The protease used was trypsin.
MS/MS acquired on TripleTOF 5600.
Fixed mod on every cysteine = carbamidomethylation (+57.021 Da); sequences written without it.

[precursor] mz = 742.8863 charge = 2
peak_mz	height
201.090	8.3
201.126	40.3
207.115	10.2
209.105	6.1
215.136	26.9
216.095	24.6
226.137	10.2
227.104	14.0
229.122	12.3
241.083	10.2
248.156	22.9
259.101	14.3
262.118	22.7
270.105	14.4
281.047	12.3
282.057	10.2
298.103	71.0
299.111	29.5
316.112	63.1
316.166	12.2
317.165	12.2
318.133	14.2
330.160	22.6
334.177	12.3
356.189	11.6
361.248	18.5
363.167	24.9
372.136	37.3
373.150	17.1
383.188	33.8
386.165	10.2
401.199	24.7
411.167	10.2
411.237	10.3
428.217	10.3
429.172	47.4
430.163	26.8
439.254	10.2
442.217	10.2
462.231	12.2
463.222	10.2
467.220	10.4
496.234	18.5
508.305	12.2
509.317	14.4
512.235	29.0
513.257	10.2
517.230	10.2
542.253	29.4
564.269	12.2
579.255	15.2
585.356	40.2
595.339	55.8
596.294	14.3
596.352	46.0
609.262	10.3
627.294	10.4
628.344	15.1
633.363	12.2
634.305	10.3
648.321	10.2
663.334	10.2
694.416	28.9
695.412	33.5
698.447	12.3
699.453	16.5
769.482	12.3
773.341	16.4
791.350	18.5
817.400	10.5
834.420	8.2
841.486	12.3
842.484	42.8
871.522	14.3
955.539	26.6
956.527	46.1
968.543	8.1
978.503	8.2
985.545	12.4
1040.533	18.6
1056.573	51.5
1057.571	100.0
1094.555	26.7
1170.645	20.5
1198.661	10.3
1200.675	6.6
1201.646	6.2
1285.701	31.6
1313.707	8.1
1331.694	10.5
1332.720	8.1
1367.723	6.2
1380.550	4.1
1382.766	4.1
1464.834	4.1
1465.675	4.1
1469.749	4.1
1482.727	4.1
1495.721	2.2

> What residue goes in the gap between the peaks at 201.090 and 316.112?
Delta = 115.022; match: aspartate (D) (residue mass 115.027).

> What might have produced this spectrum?
1. EADITNFVSFITK - firm

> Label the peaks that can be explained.
361.25,y3
508.31,y4
595.34,y5
694.42,y6
841.49,y7
955.54,y8
1056.57,y9
201.09,b2
316.11,b3
791.35,b7
298.10,b3-H2O
512.24,b5-H2O
773.34,b7-H2O
316.17,int. FVS-H2O
334.18,int. FVS
363.17,int. TNF

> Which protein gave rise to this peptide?
Enoyl-CoA delta isomerase 1, mitochondrial (eci1, A0A8K9XWK1), residues 334 to 346.